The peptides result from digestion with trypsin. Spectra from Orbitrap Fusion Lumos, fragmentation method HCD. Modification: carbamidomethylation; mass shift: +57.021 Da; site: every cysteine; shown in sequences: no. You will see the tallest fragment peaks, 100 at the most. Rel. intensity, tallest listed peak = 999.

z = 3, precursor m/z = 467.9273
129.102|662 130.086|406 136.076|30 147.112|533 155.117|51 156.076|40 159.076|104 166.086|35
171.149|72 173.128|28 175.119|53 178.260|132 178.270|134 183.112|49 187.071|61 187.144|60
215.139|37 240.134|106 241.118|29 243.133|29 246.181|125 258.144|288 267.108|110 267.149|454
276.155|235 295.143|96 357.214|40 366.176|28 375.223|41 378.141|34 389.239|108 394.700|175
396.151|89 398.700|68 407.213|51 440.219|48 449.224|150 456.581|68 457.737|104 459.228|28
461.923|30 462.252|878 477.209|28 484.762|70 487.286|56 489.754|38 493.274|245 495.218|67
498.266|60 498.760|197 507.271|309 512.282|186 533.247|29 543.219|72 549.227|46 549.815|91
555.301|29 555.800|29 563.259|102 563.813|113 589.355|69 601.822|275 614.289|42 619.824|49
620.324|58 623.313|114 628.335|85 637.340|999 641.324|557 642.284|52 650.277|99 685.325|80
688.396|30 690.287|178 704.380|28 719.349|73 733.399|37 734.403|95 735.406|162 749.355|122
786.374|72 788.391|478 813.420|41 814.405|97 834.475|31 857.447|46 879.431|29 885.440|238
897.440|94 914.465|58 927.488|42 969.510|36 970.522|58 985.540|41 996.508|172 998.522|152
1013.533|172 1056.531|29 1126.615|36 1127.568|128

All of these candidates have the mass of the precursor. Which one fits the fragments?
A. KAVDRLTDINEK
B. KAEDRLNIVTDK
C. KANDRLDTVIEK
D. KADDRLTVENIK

C

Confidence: almost certain, 99%
Peak annotations: 147.112 is y1, 276.155 is y2, 389.239 is y3, 589.355 is y5, 704.380 is y6, 487.286 is y8++, 601.822 is y10++, 637.340 is y11++, 813.420 is b7, 407.213 is b7++, 914.465 is b8, 457.737 is b8++, 1013.533 is b9, 507.271 is b9++, 1126.615 is b10, 563.813 is b10++, 628.335 is b11++, 129.102 is y1-H2O, 130.086 is y1-NH3, 258.144 is y2-H2O, 183.112 is b2-NH3, 398.700 is b7-NH3++, 897.440 is b8-NH3, 449.224 is b8-NH3++, 996.508 is b9-NH3, 498.266 is b9-H2O++, 498.760 is b9-NH3++, 555.301 is b10-NH3++, 619.824 is b11-NH3++, 985.540 is a9, 461.923 is precursor-H2O+++, 462.252 is precursor-NH3+++, 215.139 is internal IE-CO, 243.133 is internal IE, 555.800 is b10-NH3++ isotope, 620.324 is b11-NH3++ isotope